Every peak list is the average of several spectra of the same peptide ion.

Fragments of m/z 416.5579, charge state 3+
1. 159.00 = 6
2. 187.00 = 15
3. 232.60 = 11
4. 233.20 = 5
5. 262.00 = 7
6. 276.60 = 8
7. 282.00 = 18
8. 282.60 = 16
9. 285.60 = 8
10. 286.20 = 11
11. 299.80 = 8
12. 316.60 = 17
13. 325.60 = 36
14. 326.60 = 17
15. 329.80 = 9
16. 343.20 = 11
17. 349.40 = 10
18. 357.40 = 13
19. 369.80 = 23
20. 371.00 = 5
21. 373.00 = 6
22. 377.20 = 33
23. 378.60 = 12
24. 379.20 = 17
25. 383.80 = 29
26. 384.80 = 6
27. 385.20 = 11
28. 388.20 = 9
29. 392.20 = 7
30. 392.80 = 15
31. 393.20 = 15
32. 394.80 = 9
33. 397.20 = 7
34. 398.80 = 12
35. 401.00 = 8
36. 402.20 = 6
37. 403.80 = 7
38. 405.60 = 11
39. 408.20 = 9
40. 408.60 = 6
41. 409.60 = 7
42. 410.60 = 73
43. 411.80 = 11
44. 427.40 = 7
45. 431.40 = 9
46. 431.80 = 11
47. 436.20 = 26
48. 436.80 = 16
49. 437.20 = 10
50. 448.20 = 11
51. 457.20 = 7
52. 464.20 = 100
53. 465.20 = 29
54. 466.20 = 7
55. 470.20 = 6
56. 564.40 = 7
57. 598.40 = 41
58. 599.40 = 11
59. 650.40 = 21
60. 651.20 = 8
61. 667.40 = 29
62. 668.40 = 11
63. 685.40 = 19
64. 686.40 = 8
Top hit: AKLDAVSVSDSR
Confidence in the match: 0.99
Modified residues: none | Elemental formula: C51H90N16O20 | Calculated mass: 1246.6517 Da | Bond coverage: 4 of 11 | Stretches of unproven order: A1-V6, D10-R12
Identified fragments:
ion	m/z
y4++	232.60
b6++	299.80
y6++	325.60
b7++	343.20
y3+	377.20
b8++	392.80
b9++	436.20
y4+	464.20
y4+ iso1	465.20
b6+	598.40
b6+ iso1	599.40
y6+	650.40
b7-H2O+	667.40
b7-H2O+ iso1	668.40
b7+	685.40
b7+ iso1	686.40

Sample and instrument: Species sampled: Danio rerio. Fragmented using CID. Fragment masses are of low resolution, good to about 0.5 m/z.